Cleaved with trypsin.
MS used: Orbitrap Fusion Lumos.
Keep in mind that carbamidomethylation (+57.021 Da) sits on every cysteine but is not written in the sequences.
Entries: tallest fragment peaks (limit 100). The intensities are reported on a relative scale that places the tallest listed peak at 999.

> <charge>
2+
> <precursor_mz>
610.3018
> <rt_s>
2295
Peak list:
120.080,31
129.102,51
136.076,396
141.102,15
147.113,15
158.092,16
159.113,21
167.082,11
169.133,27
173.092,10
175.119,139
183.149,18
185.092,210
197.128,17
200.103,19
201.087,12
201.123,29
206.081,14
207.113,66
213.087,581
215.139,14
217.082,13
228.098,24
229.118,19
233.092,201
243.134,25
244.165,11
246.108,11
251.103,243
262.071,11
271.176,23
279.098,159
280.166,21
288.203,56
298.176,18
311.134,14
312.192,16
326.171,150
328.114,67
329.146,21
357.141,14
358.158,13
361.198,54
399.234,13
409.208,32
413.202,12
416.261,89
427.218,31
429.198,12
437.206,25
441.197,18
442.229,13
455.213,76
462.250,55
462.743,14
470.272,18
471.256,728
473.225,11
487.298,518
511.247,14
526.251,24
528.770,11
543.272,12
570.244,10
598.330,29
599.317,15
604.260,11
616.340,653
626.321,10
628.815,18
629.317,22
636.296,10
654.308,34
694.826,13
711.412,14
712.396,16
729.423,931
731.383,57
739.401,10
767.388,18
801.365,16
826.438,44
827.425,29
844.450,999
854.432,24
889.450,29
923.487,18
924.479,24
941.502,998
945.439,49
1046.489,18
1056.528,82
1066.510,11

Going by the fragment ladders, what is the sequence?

At charge 2+, a precursor m/z of 610.3018 gives a neutral mass of 1218.589 Da.

From the C-terminus, the y series, with water plus one proton (19.018) as its origin:
y1 175.119: +156.101 = R
y2 288.203: +113.084 = L/I
y3 416.261: +128.058 = Q
y4 487.298: +71.037 = A
y5 616.340: +129.042 = E
y6 729.423: +113.083 = L/I
y7 844.450: +115.027 = D
y8 941.502: +97.052 = P
y9 1056.528: +115.026 = D
Final y -> MH+: 163.07 = Y

Reading the b ions from the N-terminus, with a proton (1.007) as the start:
b2 279.098: +278.091 = maybe D + Y, or F + M, or M + M(+15.99); order not shown
b 604.260: +325.162 = a gap, not read here

So the match is YDPDLEAQIR, and its mass works out to 1218.588 Da. The mass differences alone cannot distinguish L from I.

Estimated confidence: 0.99
Peak labels:
Y immonium	136.08
y1-NH3	158.09
int(EA-CO)	173.09
y1	175.12
int(DP-CO)	185.09
int(AQ)	200.10
int(EA)	201.09
int(DL-CO)	201.12
int(DP)	213.09
int(LE-CO)	215.14
int(DL)	229.12
int(LE)	243.13
a2	251.10
y2-NH3	271.18
b2	279.10
y2	288.20
int(EAQ-H2O)	311.13
int(PDL)	326.17
int(DPD)	328.11
int(EAQ)	329.15
int(DLE)	358.16
y3-NH3	399.23
y3	416.26
int(DLEA)	429.20
int(DPDL)	441.20
int(LEAQ)	442.23
int(PDLE)	455.21
y8-H2O 2+	462.25
y8-NH3 2+	462.74
y4-NH3	470.27
y8 2+	471.26
y4	487.30
int(PDLEA)	526.25
y9 2+	528.77
y5-H2O	598.33
y5-NH3	599.32
b5	604.26
y5	616.34
int(PDLEAQ)	654.31
y6-H2O	711.41
y6-NH3	712.40
y6	729.42
y7-H2O	826.44
y7-NH3	827.43
y7	844.45
y8-H2O	923.49
y8-NH3	924.48
y8	941.50
y9	1056.53